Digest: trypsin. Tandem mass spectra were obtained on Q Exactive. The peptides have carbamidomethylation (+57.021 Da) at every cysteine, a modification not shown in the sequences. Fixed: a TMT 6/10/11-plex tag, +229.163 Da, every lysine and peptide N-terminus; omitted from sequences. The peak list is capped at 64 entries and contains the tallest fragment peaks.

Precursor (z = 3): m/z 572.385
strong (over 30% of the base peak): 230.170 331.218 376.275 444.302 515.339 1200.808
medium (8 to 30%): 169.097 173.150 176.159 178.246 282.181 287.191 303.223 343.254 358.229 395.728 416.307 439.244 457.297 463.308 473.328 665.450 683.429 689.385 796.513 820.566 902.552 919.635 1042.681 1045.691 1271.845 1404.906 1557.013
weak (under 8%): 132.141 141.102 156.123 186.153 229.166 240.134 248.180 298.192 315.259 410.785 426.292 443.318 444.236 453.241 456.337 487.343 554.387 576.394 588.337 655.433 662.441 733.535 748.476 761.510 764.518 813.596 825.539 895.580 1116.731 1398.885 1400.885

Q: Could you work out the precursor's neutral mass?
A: First m/z − 1.00728, then × 3: 1714.133 Da.

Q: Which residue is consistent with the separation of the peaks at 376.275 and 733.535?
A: The gap is 357.260, which matches lysine (K) with a TMT 6/10/11-plex tag, residue mass 357.258.

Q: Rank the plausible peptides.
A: TIAPALVSKK
Match confidence: 99%

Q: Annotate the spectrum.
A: y1 (376.28), y2 (733.54), y3 (820.57), y3++ (410.79), y4 (919.64), y7 (1200.81), y8 (1271.85), b1 (331.22), b2 (444.30), b3 (515.34), b5 (683.43), b6 (796.51), b7 (895.58), b2-H2O (426.29), a1 (303.22), a2 (416.31), a3 (487.34), a5 (655.43), int. AP-CO (141.10), int. AP (169.10), int. APA (240.13), int. IAP (282.18), int. PALVSK (825.54), cleaved tag (230.17)

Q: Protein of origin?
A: Alpha-enolase (ENO1, P06733), residues 72 to 81.

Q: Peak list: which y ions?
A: y1, y2, y3, y4, y7 and y8.